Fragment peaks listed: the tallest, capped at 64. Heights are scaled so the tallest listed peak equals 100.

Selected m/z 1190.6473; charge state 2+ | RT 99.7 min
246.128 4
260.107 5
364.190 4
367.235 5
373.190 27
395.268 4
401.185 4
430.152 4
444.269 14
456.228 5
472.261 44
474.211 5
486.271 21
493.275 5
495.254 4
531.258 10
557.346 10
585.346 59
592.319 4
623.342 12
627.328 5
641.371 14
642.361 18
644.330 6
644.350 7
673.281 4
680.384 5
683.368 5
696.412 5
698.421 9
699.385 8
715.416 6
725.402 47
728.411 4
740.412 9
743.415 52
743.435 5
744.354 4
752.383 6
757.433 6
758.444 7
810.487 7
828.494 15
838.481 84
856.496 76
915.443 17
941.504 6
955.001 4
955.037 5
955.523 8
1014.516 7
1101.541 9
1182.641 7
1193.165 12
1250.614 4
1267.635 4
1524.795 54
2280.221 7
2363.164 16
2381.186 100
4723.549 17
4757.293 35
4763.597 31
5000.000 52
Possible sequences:
  VC[Carbamidomethyl]LVIGTIPNVLSVYEFLSEK, almost certain
Modified residues: carbamidomethylation on C2
Formula: C110H178N24O32S
Calculated mass: 2379.2760 Da
Mass error: +1.7 ppm
Cleavages seen: 12 of 20
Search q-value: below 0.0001
Protein match: K Homology domain-containing protein (EDS130_LOCUS27389, A0A814Z8J3)
Location: 77-97
Measured neutral mass: 2379.280 Da
Order not fixed by the main ion series: V1-C2, P9-L12, F17-K21
Marked peaks:
260.11 → b2
373.19 → b3
472.26 → b4
557.35 → a5
585.35 → b5
623.34 → y5
642.36 → b6
715.42 → a7
725.40 → b7-H2O
743.42 → b7
752.38 → y6
838.48 → b8-H2O
856.50 → b8
915.44 → y7
955.04 → y17 2+
1014.52 → y8
1101.54 → y9
1524.80 → y13

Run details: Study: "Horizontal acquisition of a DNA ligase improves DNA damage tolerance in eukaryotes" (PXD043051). The sample was taken from Adineta vaga. Sample details: material: whole animal soluble protein extract. Proteins were cut into peptides with trypsin. Instrument of acquisition: timsTOF Pro.